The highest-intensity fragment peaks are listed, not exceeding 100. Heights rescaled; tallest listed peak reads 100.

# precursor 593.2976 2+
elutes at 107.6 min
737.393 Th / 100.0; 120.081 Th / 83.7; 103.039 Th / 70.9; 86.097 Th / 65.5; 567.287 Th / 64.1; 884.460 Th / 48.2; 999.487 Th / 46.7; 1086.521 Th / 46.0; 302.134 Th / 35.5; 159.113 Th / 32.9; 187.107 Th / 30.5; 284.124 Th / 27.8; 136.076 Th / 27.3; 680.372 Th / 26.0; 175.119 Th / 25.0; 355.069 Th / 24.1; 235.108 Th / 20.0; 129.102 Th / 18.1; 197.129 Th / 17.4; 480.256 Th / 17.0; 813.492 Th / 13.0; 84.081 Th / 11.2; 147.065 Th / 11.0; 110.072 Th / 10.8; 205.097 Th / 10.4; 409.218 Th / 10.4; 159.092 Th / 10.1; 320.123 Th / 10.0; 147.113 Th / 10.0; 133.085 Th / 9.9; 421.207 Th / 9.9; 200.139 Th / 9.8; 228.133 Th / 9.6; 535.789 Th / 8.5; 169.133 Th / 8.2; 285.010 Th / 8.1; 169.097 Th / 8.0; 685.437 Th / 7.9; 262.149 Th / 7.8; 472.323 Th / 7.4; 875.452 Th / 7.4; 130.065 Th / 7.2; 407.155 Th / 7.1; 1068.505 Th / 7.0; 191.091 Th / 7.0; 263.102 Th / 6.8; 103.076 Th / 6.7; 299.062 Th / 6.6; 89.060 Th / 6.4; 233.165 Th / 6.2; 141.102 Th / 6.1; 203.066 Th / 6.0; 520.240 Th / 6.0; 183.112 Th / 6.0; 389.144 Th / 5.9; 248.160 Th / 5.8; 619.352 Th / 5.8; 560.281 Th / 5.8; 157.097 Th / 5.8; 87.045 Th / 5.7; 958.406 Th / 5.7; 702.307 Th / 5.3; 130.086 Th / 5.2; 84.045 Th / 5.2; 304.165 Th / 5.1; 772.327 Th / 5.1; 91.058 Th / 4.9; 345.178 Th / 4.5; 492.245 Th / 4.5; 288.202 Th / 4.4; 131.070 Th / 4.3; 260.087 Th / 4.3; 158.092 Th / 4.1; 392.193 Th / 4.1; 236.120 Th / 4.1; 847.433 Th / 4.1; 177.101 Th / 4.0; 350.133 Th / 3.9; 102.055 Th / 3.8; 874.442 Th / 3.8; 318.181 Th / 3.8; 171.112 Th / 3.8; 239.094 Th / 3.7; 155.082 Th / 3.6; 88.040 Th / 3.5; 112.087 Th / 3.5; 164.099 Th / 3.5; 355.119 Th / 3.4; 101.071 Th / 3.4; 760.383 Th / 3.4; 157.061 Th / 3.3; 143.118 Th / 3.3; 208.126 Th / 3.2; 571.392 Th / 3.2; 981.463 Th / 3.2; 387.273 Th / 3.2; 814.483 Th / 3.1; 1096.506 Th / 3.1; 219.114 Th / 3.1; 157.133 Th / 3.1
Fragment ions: {"imm L/I": 86.10, "imm D": 88.04, "imm R-NH3": 112.09, "imm F": 120.08, "internal GL-CO": 143.12, "y1-NH3": 158.09, "a2": 159.11, "b2-H2O": 169.10, "internal GL": 171.11, "y1": 175.12, "internal FG-CO": 177.10, "b2": 187.11, "internal SD": 203.07, "internal FG": 205.10, "internal AF": 219.11, "internal FS": 235.11, "y2": 262.15, "internal DF": 263.10, "b3-H2O": 284.12, "b3": 302.13, "internal FGL": 318.18, "internal DFG": 320.12, "internal SDF": 350.13, "y3-NH3": 392.19, "internal SDFG": 407.16, "y3": 409.22, "y4": 480.26, "y5": 567.29, "y6": 680.37, "y7": 737.39, "y8": 884.46, "y9": 999.49, "y10-H2O": 1068.51, "y10": 1086.52}
Sequence: VSDFGLSAFSR
Estimated probability: 0.99
Lower-ranked matches: n/a
PTMs: none
Molecular formula: C53H80N14O17
Calculated monoisotopic mass: 1184.5826 Da
Share of listed intensity explained: 60%
Bonds covered: 10 of 10
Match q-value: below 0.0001
Measured neutral mass: 1184.581 Da
Order not shown by the fragments: none

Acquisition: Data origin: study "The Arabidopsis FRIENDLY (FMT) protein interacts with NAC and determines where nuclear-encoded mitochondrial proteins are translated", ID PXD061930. Sampled organism(s): Arabidopsis thaliana. Conditions of this sample: material: seedlings; time: 8 days growth, 6 h biotin labelling; medium: liquid medium; extract: streptavidin-purified biotinylated proteins, on-bead trypsin digest. The proteins had been digested by trypsin. Instrument of acquisition: Q Exactive Plus.